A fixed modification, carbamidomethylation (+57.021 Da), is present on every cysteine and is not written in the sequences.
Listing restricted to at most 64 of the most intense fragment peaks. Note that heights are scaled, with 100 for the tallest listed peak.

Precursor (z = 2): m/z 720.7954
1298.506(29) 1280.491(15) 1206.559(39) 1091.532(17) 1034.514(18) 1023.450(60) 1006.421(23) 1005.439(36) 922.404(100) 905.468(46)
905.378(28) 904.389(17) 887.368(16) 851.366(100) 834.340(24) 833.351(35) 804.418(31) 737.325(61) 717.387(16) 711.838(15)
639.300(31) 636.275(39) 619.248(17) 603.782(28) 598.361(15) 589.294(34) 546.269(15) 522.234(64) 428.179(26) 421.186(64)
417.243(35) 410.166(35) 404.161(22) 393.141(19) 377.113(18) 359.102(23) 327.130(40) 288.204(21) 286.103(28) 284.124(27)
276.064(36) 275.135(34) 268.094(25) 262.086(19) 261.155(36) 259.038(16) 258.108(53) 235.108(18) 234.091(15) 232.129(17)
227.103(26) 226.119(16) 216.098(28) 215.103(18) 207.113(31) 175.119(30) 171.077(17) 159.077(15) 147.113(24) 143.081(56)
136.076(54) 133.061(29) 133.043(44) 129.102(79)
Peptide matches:
1. (carb)-VDCTANTNTCNK (99%)
Modified residues: carbamylation on the N-terminus | Calculated mass: 1439.5769 Da | Precursor error: -0.5 ppm | Bonds covered: 11 of 11 | Organism: Homo sapiens
Identified fragments: {"y(1)-18": 129.102, "Imm-C(cam)": 133.043, "b(1)": 143.081, "y(1)": 147.113, "int NT": 216.098, "int CT-28": 234.091, "b(2)": 258.108, "y(2)": 261.155, "int CT": 262.086, "int DC": 276.064, "int DCT-18": 359.102, "int DCT": 377.113, "y(3)-17": 404.161, "y(3)": 421.186, "y(4)": 522.234, "y(5)-17": 619.248, "y(5)": 636.275, "y(6)": 737.325, "y(7)-18": 833.351, "y(7)-17": 834.340, "y(7)": 851.366, "y(8)-18": 904.389, "y(8)-17": 905.378, "y(8)": 922.404, "y(9)-18": 1005.439, "y(9)-17": 1006.421, "y(9)": 1023.450, "y(11)-18": 1280.491, "y(11)": 1298.506}

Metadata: Source species: Homo sapiens. Sample conditions: clinical group: histologically normal; time: fetal; material: testis; extract: basic reversed-phase peptide fractionation; method: basic reversed-phase fractionation, LTQ Orbitrap Elite; fraction: 01. The protein sample was treated with trypsin for digestion. Ion dissociation was performed by HCD.